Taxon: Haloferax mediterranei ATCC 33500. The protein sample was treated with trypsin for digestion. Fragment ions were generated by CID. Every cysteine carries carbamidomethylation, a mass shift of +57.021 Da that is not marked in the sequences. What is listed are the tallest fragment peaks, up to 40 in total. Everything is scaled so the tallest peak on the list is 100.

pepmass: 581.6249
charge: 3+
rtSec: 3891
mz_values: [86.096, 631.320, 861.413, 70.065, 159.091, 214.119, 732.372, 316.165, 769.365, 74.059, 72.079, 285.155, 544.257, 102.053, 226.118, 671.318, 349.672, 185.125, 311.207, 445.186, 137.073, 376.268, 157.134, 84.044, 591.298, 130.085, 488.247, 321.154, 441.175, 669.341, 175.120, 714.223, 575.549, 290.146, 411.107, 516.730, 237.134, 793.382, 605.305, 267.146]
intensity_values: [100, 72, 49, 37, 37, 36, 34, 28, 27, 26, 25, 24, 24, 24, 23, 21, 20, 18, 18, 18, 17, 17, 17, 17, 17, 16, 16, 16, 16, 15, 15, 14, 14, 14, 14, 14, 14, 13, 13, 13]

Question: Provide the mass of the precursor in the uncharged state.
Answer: Multiplying (m/z − 1.00728) by 3 gives a neutral mass of 1741.853 Da.

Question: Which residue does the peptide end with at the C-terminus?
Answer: R, that is, arginine.

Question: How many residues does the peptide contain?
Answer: Residues: 16.

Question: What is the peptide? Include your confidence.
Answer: VNAVCPGAIETPMIDR, 0.99

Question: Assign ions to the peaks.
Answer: P immonium 70.065 | V immonium 72.079 | T immonium 74.059 | E-H2O immonium 84.044 | L/I immonium 86.096 | E immonium 102.053 | y1 175.120 | b2 214.119 | internal PGA 226.118 | b3-H2O 267.146 | b3 285.155 | y2 290.146 | y5++ 316.165 | internal NAVC 445.186 | b5 544.257 | y11-H2O++ 591.298 | y5 631.320 | y12-H2O++ 671.318 | y6 732.372 | b8 769.365 | y7 861.413

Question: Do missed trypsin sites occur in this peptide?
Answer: Missed cleavages: none.